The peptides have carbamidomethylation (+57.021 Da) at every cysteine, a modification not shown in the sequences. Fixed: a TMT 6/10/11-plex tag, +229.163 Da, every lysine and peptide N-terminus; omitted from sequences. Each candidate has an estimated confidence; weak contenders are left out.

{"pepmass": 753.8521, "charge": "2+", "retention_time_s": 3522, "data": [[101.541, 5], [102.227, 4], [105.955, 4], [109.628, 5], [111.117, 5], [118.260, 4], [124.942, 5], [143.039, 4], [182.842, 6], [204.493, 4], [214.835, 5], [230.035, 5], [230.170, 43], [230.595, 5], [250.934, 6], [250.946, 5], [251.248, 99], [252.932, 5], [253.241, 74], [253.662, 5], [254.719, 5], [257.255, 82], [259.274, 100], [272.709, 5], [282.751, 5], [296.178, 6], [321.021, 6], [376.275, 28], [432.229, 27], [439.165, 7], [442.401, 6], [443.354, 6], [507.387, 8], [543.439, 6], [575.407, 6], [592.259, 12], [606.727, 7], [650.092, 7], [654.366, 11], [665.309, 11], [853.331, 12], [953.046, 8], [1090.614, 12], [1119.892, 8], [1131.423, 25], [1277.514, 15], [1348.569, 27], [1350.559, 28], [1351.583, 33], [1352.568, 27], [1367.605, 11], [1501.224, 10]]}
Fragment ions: [(376.28, "y(1)"), (654.37, "y(3)"), (432.23, "b(2)"), (592.26, "b(3)"), (853.33, "b(5)"), (1131.42, "b(7)"), (230.17, "cleaved tag")]
Top candidate: SDCTCYDK
Match probability: 85%
Could also be: none of these (15%)
PTMs: only the fixed ones; Precursor mass error: +0.0 ppm; Matched intensity: 18%; Backbone bonds with an ion: 4 of 7; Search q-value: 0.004; Protein match: SCO-spondin (MGAL_10B040589, A0A8B6DPQ0); Measured neutral mass: 1505.690 Da

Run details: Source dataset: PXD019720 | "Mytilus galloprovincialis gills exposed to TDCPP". Origin (species): Mytilus galloprovincialis. Experimental condition: run type: fraction series; material: gills; mixed conditions: control, solvent control (acetone) and TDCPP 10 µg/L at 7 and 28 days; extract: high pH reversed-phase peptide fraction; fraction: fraction 2. Cleavage enzyme: trypsin. Spectrometer: LTQ Orbitrap Elite.